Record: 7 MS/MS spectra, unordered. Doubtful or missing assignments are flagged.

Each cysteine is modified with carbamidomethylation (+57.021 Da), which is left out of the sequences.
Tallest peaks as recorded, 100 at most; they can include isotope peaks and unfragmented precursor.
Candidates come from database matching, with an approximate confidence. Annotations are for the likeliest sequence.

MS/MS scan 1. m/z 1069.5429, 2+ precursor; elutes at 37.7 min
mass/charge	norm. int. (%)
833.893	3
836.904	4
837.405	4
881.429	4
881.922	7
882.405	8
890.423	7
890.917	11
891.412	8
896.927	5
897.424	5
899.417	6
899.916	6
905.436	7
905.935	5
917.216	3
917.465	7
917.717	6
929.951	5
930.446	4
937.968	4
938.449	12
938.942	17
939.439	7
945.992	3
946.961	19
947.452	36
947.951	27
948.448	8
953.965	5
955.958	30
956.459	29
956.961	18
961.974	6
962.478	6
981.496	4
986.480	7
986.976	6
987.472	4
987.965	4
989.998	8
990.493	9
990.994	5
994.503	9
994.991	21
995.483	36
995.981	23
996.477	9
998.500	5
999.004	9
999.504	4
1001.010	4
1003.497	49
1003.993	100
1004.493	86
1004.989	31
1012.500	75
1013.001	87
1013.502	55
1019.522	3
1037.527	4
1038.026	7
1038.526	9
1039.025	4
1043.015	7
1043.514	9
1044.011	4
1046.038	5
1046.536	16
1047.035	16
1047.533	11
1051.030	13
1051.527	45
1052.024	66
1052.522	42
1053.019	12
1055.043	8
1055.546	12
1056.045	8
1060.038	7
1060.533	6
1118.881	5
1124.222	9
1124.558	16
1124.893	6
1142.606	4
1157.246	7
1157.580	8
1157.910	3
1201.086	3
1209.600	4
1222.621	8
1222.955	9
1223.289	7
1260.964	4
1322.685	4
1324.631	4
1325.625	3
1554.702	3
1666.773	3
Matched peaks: no assignments
Shortlist: not identified
Precursor neutral mass: 2137.071 Da

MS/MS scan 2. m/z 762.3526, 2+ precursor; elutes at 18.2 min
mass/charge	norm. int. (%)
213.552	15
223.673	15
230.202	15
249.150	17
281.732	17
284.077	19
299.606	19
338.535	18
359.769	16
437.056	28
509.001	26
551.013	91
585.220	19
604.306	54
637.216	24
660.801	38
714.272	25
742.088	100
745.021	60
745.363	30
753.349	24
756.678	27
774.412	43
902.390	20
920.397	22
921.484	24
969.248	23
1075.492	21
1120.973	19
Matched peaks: 604.306 y5; 774.412 y7; 921.484 y8; 753.349 precursor-H2O^2; 920.397 b8; 902.390 b8-H2O; 585.220 b5-H2O
Shortlist:
- EEQDTFAVNSQQK, probability 85%
Chemical formula: C63H98N18O26
Precursor mass error: +0.4 ppm
Precursor neutral mass: 1522.691 Da

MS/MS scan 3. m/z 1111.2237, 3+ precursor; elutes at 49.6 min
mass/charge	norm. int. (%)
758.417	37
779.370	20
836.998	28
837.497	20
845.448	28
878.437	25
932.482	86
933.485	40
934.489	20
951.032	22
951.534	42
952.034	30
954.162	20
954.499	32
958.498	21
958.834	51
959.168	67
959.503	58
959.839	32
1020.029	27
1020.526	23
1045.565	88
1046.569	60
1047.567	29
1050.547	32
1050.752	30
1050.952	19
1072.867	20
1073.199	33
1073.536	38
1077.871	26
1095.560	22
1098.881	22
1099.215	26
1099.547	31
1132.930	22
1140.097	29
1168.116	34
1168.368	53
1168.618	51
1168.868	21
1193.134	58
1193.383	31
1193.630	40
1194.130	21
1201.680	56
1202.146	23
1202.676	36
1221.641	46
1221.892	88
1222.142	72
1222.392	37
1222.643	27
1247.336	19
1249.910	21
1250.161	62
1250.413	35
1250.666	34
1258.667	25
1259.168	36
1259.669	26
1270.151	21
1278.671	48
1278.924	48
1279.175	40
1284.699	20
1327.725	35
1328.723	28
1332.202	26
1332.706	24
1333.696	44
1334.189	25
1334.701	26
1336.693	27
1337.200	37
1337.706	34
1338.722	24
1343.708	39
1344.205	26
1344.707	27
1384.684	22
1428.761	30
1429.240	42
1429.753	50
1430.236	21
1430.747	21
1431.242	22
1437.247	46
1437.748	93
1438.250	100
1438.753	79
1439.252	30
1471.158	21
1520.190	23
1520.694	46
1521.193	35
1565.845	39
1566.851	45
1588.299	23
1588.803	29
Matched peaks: no assignments
Shortlist: unknown
Precursor neutral mass: 3330.649 Da

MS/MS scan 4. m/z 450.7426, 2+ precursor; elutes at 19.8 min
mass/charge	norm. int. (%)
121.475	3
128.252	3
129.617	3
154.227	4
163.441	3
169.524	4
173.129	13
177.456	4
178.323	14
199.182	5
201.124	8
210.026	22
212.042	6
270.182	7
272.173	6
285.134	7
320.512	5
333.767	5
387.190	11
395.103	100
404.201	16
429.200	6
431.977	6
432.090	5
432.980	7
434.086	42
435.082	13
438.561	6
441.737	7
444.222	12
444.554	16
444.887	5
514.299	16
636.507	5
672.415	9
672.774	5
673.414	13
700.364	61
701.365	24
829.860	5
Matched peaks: no assignments
Shortlist: no peptide assigned
Precursor neutral mass: 899.471 Da

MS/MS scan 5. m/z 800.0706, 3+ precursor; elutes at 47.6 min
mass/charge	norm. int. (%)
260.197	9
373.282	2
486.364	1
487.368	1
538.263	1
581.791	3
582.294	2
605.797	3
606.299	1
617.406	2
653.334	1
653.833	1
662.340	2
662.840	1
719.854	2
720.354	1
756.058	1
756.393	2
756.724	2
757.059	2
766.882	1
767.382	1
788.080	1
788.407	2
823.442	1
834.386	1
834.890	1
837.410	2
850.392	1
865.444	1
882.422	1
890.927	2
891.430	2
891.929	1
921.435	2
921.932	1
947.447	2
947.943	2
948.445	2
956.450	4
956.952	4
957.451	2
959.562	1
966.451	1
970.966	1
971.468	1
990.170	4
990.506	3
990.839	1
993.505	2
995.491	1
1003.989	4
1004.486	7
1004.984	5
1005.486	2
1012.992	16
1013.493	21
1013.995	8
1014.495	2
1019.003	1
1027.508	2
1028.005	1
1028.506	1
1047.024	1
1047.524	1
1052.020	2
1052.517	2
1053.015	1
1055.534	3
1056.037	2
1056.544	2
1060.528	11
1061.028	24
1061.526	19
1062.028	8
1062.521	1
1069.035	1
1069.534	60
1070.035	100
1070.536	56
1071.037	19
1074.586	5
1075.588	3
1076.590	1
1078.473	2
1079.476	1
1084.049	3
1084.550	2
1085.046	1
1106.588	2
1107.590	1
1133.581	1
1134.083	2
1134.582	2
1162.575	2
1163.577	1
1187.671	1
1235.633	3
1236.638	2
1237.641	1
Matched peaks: no assignments
Shortlist: no confident match
Precursor neutral mass: 2397.190 Da

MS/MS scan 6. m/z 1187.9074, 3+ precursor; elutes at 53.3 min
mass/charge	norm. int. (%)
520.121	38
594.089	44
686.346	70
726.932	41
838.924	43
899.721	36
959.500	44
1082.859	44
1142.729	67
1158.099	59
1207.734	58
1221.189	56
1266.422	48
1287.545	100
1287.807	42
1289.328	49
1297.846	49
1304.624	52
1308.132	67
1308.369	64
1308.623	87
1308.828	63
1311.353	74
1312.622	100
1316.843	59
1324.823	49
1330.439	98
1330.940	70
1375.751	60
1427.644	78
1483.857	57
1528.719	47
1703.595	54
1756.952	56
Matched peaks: no assignments
Shortlist: unidentified
Precursor neutral mass: 3560.700 Da

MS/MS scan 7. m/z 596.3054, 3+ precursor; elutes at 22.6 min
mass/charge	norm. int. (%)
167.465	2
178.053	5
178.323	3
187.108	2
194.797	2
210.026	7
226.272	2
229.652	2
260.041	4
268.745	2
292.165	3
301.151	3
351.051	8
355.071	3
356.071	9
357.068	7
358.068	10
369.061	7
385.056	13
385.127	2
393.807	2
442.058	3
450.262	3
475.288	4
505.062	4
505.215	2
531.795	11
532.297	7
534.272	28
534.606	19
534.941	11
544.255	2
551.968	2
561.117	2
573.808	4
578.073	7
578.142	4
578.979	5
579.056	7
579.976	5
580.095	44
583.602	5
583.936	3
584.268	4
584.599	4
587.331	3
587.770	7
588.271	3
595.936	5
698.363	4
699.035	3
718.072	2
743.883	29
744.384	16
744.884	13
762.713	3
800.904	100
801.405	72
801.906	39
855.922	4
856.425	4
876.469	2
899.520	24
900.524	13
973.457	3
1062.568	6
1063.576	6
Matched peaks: 800.904 y14^2; 801.405 y14^2 13C; 801.906 y14^2 13C2; 743.883 y13^2; 534.272 y14^3; 534.606 y14^3 13C; 744.384 y13^2 13C; 744.884 y13^2 13C2; 534.941 y14^3 13C2; 573.808 y10^2; 301.151 b3; 187.108 b2
Shortlist:
- SVNPNELNTDKPSMLK, probability 30%
Precursor neutral mass: 1785.894 Da

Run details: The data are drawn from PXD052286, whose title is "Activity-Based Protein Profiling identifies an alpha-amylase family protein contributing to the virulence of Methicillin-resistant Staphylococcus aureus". The origin of the sample is Staphylococcus aureus. Activity-based protein profiling was used to find active retaining glycosidases in methicillin-resistant Staphylococcus aureus as possible drug targets. Live USA300 JE2 cells were labelled with a cocktail of three biotinylated glycosidase probes or with DMSO vehicle, in three biological replicates, and the probe-bound proteins were enriched on streptavidin and identified by LC-MS/MS. Candidate enzymes were then tested by CRISPRi silencing for growth, biofilm formation and virulence. Live cells labelled with biotinylated probes (2 µM) or DMSO, lysed in RIPA, streptavidin enrichment, on-bead trypsin digestion, C18 cleanup; nanoLC C18 60 min gradient, Orbitrap Exploris 480 DDA Top20; Proteome Discoverer 2.5. Conditions of this sample: strain: USA300 JE2; material: cells; medium: tryptic soy agar with 100 mM MgCl2; time: 24 h growth; extract: streptavidin enrichment of probe-labelled proteins. The proteins had been digested by trypsin. Ion dissociation was performed by CID.